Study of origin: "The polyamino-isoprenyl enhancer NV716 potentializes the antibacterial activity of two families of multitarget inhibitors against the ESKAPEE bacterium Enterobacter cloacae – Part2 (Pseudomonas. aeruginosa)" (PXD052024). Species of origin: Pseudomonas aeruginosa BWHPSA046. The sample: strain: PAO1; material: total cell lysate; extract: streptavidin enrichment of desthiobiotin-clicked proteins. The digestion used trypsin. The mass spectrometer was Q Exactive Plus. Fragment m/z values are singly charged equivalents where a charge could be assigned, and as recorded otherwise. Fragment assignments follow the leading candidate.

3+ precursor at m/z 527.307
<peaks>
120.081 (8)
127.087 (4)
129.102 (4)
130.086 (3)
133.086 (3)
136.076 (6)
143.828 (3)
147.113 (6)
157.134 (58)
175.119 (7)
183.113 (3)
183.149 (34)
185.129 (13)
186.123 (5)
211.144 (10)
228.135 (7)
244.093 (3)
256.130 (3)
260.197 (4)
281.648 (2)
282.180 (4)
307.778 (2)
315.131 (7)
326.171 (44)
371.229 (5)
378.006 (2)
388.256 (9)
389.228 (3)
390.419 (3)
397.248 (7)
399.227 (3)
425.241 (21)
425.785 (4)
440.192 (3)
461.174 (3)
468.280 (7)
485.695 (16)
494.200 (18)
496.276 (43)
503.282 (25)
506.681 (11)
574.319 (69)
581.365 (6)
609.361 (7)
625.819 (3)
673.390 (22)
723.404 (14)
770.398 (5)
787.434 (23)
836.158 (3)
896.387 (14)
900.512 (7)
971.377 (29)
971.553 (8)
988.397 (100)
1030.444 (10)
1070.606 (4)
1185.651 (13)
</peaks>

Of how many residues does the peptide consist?
The peptide has 15 residues.

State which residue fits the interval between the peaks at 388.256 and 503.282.
Between the peaks lies a gap of 115.026, matching aspartate (D), for which the residue mass is 115.027.

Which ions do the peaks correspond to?
- 147.113: y1
- 260.197: y2
- 388.256: y3
- 503.282: y4
- 574.319: y5
- 673.390: y6
- 787.434: y7
- 900.512: y8
- 971.553: y9
- 1185.651: y11
- 185.129: b2
- 282.180: b3
- 609.361: b6
- 129.102: y1-H2O
- 130.086: y1-NH3
- 371.229: y3-NH3
- 770.398: y7-NH3
- 157.134: a2
- 581.365: a6
- 315.131: internal ADQ
- 326.171: internal PID
- 399.227: internal IDVA
- 425.241: internal PIDV
- 496.276: internal PIDVA

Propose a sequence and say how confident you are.
AIPIDVALNVADQLK
Match confidence: very strong, 99%

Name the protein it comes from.
Probable periplasmic serine endoprotease DegP-like (GUL26_32010, A0A5E9L7J8), residues 248 to 262; it is shared, with other genes numbering 3.

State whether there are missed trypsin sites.
It has none.